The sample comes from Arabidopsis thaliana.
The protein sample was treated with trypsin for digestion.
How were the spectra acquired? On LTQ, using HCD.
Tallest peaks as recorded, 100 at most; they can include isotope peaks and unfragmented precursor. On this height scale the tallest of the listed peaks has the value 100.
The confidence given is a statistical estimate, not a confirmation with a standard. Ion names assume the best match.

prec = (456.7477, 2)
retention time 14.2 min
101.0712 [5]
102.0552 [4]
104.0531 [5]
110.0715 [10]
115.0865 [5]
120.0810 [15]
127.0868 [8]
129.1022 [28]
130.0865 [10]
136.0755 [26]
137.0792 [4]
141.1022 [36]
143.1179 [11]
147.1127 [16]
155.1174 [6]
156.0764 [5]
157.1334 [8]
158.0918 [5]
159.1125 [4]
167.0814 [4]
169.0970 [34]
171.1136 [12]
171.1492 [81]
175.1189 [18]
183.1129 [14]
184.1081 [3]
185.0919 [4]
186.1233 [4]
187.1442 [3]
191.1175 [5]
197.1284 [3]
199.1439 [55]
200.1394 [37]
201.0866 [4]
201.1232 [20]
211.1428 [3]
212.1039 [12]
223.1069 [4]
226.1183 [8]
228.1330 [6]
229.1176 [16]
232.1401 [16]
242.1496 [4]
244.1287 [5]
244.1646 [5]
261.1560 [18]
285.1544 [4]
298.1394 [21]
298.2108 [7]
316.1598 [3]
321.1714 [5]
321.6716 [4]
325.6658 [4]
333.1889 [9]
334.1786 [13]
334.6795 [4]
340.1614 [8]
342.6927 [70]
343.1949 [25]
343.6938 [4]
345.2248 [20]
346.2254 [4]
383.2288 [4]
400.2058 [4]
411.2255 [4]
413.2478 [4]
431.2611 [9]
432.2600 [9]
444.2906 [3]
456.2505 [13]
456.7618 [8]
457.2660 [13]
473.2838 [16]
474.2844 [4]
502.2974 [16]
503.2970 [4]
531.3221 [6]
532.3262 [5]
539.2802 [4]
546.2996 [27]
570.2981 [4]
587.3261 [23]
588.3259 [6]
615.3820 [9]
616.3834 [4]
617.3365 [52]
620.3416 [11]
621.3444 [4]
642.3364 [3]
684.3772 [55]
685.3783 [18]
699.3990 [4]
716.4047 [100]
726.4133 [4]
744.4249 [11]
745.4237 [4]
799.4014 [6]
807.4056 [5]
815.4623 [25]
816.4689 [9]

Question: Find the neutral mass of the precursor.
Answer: First m/z − 1.00728, then × 2: 911.481 Da.

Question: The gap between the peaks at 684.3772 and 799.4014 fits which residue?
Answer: The gap comes to 115.0242. The residue that fits is aspartate (D), residue mass 115.0269.

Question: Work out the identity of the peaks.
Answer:
175.1189,y1
232.1401,y2
345.2248,y3
473.2838,y4
587.3261,y5
684.3772,y6
342.6927,y6 2+
799.4014,y7
400.2058,y7 2+
229.1176,b2
158.0918,y1-NH3
570.2981,y5-NH3
334.1786,y6-NH3 2+
201.1232,a2
340.1614,int PNQ
101.0712,imm(Q)
334.6795,y6-NH3 2+ iso1
343.1949,y6 2+ iso1
343.6938,y6 2+ iso2
346.2254,y3 iso1
474.2844,y4 iso1
588.3259,y5 iso1
685.3783,y6 iso1

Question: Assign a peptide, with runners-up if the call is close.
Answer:
- IDPNQIGR | 99%